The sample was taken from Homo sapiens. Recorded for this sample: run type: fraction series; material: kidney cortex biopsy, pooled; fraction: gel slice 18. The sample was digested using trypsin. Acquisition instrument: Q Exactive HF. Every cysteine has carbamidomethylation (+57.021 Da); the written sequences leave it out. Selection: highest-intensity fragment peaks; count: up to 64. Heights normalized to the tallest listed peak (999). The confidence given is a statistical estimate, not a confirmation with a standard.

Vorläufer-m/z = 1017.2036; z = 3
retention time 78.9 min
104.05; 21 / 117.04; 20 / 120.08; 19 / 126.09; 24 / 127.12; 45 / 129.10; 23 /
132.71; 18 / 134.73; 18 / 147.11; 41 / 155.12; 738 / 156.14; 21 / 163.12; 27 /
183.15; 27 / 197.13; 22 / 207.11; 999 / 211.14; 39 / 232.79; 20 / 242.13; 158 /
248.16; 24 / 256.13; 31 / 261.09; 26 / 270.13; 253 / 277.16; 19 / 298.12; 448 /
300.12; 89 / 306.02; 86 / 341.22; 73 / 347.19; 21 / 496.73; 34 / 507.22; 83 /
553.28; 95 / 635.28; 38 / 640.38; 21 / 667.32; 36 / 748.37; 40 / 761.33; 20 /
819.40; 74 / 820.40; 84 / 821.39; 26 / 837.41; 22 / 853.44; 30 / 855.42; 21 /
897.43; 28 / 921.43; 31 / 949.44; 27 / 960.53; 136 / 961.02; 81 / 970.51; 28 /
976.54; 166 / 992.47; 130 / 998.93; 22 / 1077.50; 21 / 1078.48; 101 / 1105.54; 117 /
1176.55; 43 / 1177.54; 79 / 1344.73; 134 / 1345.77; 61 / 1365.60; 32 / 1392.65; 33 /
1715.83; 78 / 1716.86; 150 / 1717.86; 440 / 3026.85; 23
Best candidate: [Delta:H(2)C(2)]-HLEGLSEEAIMELNLPTGIPIVYELDK - tentative, 40%
Identified fragments: 104.05 [immonium M], 129.10 [y1-H2O], 147.11 [y1], 277.16 [b2], 496.73 [b9++], 553.28 [b10++], 667.32 [y5], 853.44 [b15++], 921.43 [b8], 976.54 [y8], 992.47 [b9], 1105.54 [b10], 1344.73 [y12], 1365.60 [b12]